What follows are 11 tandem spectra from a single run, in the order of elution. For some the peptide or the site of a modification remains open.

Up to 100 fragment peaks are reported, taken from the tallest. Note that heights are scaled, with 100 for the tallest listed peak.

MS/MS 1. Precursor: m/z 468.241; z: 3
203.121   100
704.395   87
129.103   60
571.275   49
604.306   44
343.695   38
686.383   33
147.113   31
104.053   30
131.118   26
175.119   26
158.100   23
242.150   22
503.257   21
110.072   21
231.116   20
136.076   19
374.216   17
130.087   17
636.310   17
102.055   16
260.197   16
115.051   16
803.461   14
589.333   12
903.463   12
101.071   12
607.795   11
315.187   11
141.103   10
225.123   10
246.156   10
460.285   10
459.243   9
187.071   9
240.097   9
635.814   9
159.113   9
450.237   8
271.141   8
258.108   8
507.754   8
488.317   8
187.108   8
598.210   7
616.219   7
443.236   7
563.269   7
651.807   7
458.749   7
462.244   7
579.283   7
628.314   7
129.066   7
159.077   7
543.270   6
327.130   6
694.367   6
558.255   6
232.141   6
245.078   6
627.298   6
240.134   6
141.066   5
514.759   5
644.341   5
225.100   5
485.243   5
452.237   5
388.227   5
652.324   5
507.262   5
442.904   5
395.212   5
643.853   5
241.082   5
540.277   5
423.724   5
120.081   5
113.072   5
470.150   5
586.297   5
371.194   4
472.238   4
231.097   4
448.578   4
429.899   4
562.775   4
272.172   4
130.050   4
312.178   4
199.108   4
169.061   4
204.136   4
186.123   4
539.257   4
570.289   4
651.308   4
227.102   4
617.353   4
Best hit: LQEQGK[+114.0429]TEQAR via the M+1 peak
Reliability: 99%
Matched intensity: 22%; Cleavages seen: 9 of 10
Explained peaks: [(101.07, "Imm-Q"), (102.06, "Imm-E"), (175.12, "y1"), (225.12, "b2-NH3"), (242.15, "b2"), (246.16, "y2"), (371.19, "b3"), (374.22, "y3"), (423.72, "y6 2+"), (443.24, "y7-H2O 2+"), (450.24, "b7 2+"), (452.24, "y7 2+"), (485.24, "y4-H2O"), (503.26, "y4"), (507.26, "y8-H2O 2+"), (507.75, "y8-NH3 2+"), (514.76, "b8 2+"), (586.30, "y5-H2O"), (604.31, "y5"), (635.81, "y10-H2O 2+"), (636.31, "y10-NH3 2+"), (903.46, "y7")]

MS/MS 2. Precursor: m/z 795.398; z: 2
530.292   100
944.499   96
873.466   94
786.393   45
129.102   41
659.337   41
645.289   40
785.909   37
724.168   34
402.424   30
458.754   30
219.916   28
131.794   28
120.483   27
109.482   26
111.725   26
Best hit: GEDTK[+114.0429]ATIEPTANK via the M+1 peak
Reliability: 90%
Matched intensity: 63%; Cleavages seen: 4 of 13
Explained peaks: [(129.10, "y1-H2O"), (530.29, "y5"), (645.29, "b5"), (659.34, "y6"), (786.39, "parent-NH3 2+"), (873.47, "y8"), (944.50, "y9")]

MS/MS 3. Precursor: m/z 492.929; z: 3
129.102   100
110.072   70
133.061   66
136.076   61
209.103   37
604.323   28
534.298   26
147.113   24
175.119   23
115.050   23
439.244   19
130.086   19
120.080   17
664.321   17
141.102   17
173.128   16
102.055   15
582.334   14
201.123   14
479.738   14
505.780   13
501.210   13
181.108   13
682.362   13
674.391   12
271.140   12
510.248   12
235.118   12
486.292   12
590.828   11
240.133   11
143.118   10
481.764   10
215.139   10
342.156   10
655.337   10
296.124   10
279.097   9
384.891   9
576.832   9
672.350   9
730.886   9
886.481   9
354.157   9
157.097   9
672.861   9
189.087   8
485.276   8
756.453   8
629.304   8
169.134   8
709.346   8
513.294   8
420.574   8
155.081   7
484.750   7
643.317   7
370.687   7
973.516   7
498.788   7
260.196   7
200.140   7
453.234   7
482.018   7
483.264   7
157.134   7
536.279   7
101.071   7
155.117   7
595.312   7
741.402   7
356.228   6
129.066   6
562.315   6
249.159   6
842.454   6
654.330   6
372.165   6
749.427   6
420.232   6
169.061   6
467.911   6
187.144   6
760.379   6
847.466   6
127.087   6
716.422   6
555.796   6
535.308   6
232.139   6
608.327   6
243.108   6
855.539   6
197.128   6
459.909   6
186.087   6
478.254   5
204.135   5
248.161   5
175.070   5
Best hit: HAYEKPVK[+114.0429]IYN via the M+1 peak
Reliability: 98%
Matched intensity: 29%; Cleavages seen: 6 of 10
Explained peaks: [(102.06, "Imm-E"), (110.07, "Imm-H"), (115.05, "y1-H2O"), (133.06, "y1"), (136.08, "Imm-Y"), (181.11, "a2"), (209.10, "b2"), (279.10, "y2-NH3"), (296.12, "y2"), (354.16, "b3-H2O"), (372.17, "b3"), (501.21, "b4"), (590.83, "b9 2+"), (629.30, "b5"), (847.47, "y6")]

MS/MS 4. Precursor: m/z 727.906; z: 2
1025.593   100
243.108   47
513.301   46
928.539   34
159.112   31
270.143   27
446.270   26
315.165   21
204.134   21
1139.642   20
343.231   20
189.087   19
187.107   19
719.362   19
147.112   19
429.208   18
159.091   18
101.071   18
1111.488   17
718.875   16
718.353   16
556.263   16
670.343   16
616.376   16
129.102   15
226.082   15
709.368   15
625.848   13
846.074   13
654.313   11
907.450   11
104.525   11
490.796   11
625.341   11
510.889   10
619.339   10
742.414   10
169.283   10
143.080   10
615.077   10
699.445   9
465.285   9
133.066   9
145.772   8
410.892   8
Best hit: SVQNPPLVETK[+114.0429]K via the M+1 peak
Reliability: 99%
Matched intensity: 52%; Cleavages seen: 6 of 11
Explained peaks: [(101.07, "Imm-Q"), (129.10, "y1-H2O"), (147.11, "y1"), (159.11, "a2"), (187.11, "b2"), (243.11, "int. QN"), (315.17, "b3"), (429.21, "b4"), (513.30, "y8 2+"), (619.34, "y4"), (625.34, "y10-H2O 2+"), (625.85, "y10-H2O 2+ 13C"), (719.36, "b7-NH3"), (928.54, "y7"), (1025.59, "y8"), (1139.64, "y9")]

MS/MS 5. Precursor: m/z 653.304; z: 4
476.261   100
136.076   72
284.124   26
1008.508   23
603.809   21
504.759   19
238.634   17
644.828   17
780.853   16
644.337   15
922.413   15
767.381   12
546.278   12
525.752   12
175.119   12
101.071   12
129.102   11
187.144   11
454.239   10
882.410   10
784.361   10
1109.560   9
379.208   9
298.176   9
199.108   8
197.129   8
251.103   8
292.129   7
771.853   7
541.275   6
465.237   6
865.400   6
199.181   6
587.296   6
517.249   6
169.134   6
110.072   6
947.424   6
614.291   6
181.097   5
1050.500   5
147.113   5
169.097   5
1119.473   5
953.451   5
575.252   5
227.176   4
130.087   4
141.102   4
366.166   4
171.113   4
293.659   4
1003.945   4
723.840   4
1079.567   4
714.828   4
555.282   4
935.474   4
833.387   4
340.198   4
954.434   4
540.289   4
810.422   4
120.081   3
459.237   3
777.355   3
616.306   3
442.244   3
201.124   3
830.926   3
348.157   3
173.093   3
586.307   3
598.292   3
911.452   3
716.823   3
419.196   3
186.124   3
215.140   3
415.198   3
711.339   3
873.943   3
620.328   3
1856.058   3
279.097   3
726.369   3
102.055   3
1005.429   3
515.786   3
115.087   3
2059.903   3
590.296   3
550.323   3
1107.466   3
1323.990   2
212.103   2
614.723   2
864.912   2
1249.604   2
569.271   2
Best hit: GGPK[+114.0429]SGGEYGDK[+114.0429]AGAPADYQPGFR
Reliability: 50%
Explained peaks: [(101.07, "Imm-Q"), (102.06, "Imm-E"), (120.08, "Imm-F"), (136.08, "Imm-Y"), (141.10, "int. AP-CO"), (169.10, "int. AP"), (175.12, "y1"), (212.10, "b3"), (238.63, "y4 2+"), (251.10, "int. DY-CO"), (279.10, "int. DY"), (284.12, "int. PAD"), (292.13, "int. YQ"), (340.20, "int. PK[+114.0429]"), (379.21, "y3"), (454.24, "b4"), (459.24, "y4-NH3"), (476.26, "y4"), (517.25, "y9-NH3 2+"), (525.75, "y9 2+"), (541.28, "b5"), (587.30, "y5-NH3"), (598.29, "b6"), (616.31, "y12-H2O 2+"), (716.82, "b13 2+"), (767.38, "y6"), (771.85, "b15-H2O 2+"), (780.85, "b15 2+"), (784.36, "b8"), (864.91, "b17 2+"), (882.41, "y7"), (922.41, "b18 2+"), (947.42, "b9"), (953.45, "y8"), (1003.95, "b19 2+"), (1050.50, "y9"), (1119.47, "b11"), (1249.60, "y12")]

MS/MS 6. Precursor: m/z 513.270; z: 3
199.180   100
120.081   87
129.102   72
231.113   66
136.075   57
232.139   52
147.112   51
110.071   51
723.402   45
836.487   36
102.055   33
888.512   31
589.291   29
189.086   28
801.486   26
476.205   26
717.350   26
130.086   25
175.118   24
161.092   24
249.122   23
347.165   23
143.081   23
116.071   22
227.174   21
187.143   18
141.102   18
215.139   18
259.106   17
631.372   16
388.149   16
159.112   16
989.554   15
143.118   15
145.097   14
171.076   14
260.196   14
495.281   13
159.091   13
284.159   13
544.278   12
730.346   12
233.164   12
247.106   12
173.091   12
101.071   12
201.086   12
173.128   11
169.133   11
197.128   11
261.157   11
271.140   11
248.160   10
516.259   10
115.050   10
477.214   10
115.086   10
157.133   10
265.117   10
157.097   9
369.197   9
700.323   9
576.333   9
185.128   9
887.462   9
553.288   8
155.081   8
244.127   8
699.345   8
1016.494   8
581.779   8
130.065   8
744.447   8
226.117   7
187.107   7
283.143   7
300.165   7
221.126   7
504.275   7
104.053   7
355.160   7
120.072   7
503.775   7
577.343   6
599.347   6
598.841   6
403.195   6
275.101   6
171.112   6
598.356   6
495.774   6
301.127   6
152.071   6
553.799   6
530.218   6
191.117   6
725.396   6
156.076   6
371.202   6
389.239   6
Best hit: EFEAATSGLK[+114.0429]ELK via the M+1 peak
Reliability: 99%
Matched intensity: 28%; Cleavages seen: 8 of 12
Explained peaks: [(102.06, "a1"), (120.08, "Imm-F"), (129.10, "y1-H2O"), (130.09, "y1-NH3"), (147.11, "y1"), (226.12, "int. AAT-H2O"), (244.13, "int. AAT"), (249.12, "a2"), (259.11, "b2-H2O"), (260.20, "y2"), (388.15, "b3-H2O"), (389.24, "y3"), (495.28, "y8 2+"), (530.22, "b5-H2O"), (598.36, "int. LK[+114.0429]EL"), (631.37, "y4"), (744.45, "y5"), (801.49, "y6"), (888.51, "y7"), (989.55, "y8")]

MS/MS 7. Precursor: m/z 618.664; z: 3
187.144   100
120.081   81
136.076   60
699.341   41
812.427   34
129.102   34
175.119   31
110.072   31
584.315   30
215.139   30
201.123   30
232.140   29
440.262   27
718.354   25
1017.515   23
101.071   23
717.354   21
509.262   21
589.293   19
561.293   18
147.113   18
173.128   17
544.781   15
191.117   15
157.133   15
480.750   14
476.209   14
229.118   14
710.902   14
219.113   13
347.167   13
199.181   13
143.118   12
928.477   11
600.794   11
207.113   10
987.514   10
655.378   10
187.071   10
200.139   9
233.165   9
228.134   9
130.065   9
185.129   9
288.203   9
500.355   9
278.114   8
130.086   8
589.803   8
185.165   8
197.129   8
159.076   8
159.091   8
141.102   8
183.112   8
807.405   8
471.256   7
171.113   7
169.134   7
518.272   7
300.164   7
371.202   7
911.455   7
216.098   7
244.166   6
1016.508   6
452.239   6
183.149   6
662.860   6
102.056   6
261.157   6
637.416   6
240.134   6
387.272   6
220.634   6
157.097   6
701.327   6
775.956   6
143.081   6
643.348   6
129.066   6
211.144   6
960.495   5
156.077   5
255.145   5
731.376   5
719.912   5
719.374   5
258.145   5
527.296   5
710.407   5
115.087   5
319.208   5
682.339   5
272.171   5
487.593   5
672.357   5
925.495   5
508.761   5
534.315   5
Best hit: DLK[+114.0429]LENTLLDGSPAPR via the M+1 peak
Reliability: 99%
Matched intensity: 19%; Cleavages seen: 10 of 15
Explained peaks: [(102.06, "Imm-E"), (175.12, "y1"), (201.12, "a2"), (220.63, "y4 2+"), (229.12, "b2"), (255.15, "y2-NH3"), (272.17, "y2"), (440.26, "y4"), (471.26, "b3"), (527.30, "y5"), (584.32, "y6"), (699.34, "y7"), (812.43, "y8"), (911.46, "b7-NH3"), (928.48, "b7")]

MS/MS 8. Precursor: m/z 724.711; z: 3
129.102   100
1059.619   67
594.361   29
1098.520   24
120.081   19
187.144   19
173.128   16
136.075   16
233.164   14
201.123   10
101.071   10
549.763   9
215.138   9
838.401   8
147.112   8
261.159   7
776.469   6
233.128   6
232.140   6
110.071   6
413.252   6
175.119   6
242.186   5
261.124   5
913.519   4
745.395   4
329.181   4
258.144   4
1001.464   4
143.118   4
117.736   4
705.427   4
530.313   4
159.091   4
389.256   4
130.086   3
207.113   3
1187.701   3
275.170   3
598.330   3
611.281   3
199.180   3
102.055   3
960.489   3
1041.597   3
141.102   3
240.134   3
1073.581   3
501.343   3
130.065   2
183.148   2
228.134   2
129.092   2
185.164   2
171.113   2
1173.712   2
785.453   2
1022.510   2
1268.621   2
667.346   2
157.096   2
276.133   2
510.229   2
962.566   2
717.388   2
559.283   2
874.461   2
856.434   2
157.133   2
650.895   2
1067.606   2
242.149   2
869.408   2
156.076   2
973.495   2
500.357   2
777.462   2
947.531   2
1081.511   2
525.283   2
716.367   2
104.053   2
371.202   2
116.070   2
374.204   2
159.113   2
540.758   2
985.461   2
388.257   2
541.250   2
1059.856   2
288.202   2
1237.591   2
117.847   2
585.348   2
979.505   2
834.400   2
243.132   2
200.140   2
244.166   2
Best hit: SIQFGQK[+114.0429]GIPYLNTYDGR via the M+1 peak
Reliability: 90%
Matched intensity: 27%; Cleavages seen: 11 of 17
Explained peaks: [(101.07, "Imm-Q"), (120.08, "Imm-F"), (136.08, "Imm-Y"), (173.13, "a2"), (175.12, "y1"), (201.12, "b2"), (232.14, "y2"), (329.18, "b3"), (374.20, "int. IPY"), (413.25, "int. K[+114.0429]GI"), (510.23, "y4"), (540.76, "y9-H2O 2+"), (541.25, "y9-NH3 2+"), (549.76, "y9 2+"), (611.28, "y5"), (667.35, "b11 2+"), (838.40, "y7"), (960.49, "b8"), (1001.46, "y8"), (1073.58, "b9"), (1098.52, "y9"), (1268.62, "y11")]

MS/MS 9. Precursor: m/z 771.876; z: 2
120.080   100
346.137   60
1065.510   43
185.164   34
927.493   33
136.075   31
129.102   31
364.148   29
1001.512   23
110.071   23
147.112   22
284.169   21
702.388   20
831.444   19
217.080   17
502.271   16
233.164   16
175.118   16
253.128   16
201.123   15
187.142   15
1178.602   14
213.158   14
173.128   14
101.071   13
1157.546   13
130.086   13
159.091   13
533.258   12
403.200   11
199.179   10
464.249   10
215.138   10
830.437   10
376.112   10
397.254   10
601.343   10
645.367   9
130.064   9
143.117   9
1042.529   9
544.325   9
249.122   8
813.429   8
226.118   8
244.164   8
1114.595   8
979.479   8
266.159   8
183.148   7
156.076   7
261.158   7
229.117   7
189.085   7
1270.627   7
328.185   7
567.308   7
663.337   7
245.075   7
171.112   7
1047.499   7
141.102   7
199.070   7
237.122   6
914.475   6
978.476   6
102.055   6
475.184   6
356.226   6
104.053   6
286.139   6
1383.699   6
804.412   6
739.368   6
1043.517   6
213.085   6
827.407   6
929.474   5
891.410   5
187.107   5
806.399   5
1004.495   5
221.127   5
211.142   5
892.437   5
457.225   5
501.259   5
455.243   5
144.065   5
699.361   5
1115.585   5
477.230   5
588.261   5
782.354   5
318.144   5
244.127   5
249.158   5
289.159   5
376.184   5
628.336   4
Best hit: DTFISM[+15.9949]WTFLHK via the M+1 peak
Reliability: 99%
Matched intensity: 48%; Cleavages seen: 10 of 11
Explained peaks: [(104.05, "Imm-M"), (110.07, "Imm-H"), (120.08, "Imm-F"), (129.10, "y1-H2O"), (130.09, "y1-NH3"), (147.11, "y1"), (159.09, "Imm-W"), (189.09, "a2"), (199.07, "b2-H2O"), (217.08, "b2"), (266.16, "y2-H2O"), (284.17, "y2"), (346.14, "b3-H2O"), (364.15, "b3"), (397.25, "y3"), (477.23, "b4"), (501.26, "y8-CH4SO 2+"), (533.26, "y8 2+"), (544.33, "y4"), (628.34, "y5-NH3"), (645.37, "y5"), (663.34, "y10 2+"), (739.37, "parent-CH4SO 2+"), (813.43, "y6-H2O"), (831.44, "y6"), (914.48, "y7-CH4SO"), (978.48, "y7"), (979.48, "y7 13C"), (1001.51, "y8-CH4SO"), (1047.50, "y8-H2O"), (1065.51, "y8"), (1114.60, "y9-CH4SO"), (1178.60, "y9")]

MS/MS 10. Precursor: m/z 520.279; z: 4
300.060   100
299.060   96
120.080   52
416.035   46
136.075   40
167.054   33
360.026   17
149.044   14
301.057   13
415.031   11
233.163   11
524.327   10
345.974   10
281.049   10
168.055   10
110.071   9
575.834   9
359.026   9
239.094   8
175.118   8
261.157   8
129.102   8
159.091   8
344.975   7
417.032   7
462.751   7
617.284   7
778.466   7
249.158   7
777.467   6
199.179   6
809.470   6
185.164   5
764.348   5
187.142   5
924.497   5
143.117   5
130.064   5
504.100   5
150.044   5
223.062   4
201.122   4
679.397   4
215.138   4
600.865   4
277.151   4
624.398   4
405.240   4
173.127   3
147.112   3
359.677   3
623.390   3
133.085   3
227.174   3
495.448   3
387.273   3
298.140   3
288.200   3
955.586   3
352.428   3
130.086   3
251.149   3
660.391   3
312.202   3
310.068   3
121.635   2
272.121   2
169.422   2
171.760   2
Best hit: SK[+114.0429]ADTFYLLDWVHVLR via the M+1 peak
Reliability: 98%
Matched intensity: 25%; Cleavages seen: 10 of 15
Explained peaks: [(110.07, "Imm-H"), (120.08, "Imm-F"), (136.08, "Imm-Y"), (159.09, "Imm-W"), (175.12, "y1"), (288.20, "y2"), (312.20, "y5 2+"), (387.27, "y3"), (405.24, "y6 2+"), (462.75, "y7 2+"), (524.33, "y4"), (575.83, "y9 2+"), (617.28, "b5"), (623.39, "y5"), (624.40, "y5 13C"), (764.35, "b6"), (809.47, "y6"), (924.50, "y7")]

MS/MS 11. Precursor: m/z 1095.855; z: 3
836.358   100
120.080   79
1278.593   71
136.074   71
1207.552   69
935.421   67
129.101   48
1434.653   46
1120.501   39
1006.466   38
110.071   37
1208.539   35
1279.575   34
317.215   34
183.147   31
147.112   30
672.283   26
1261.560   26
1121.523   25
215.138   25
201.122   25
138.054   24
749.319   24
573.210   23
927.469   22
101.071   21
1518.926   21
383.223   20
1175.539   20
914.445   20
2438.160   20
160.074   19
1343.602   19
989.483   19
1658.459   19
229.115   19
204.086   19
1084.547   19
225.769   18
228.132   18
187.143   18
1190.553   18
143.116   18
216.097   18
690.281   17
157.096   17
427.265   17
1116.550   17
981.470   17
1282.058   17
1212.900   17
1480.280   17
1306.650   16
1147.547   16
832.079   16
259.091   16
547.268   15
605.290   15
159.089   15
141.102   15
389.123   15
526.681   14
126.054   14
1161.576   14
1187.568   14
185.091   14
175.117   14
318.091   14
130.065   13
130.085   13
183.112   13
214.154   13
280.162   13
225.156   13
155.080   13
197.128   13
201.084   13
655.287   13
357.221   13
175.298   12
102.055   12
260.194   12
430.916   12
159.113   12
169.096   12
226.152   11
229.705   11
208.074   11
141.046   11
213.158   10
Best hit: SDDATTVAK[+114.0429]LIEEEAYGVASNAVSSDDDGIK via the M+1 peak
Reliability: 99%
Matched intensity: 43%; Cleavages seen: 16 of 30
Explained peaks: [(102.06, "Imm-E"), (129.10, "y1-H2O"), (130.09, "y1-NH3"), (136.07, "Imm-Y"), (147.11, "y1"), (159.11, "y3 2+"), (228.13, "int. GVA"), (260.19, "y2"), (317.22, "y3"), (318.09, "b3"), (389.12, "b4"), (427.27, "int. AK[+114.0429]L"), (547.27, "y5"), (573.21, "b6-H2O"), (672.28, "b7-H2O"), (690.28, "b7"), (749.32, "y7"), (836.36, "y8"), (935.42, "y9"), (1006.47, "y10"), (1116.55, "b10"), (1120.50, "y11"), (1175.54, "b22 2+"), (1207.55, "y12"), (1261.56, "y13-NH3"), (1278.59, "y13"), (1434.65, "y15")]

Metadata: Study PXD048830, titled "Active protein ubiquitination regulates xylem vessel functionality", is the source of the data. The sample was taken from Arabidopsis thaliana. Conditions of this sample: material: seedling; treatment: dexamethasone (DEX); dose: 10 uM; time: 6 h; medium: Murashige and Skoog medium; extract: ubiquitin remnant (K-ε-GG) peptide immunoprecipitation. Protease for the digest: trypsin. The spectra come from Q Exactive Plus, and fragmentation was by HCD.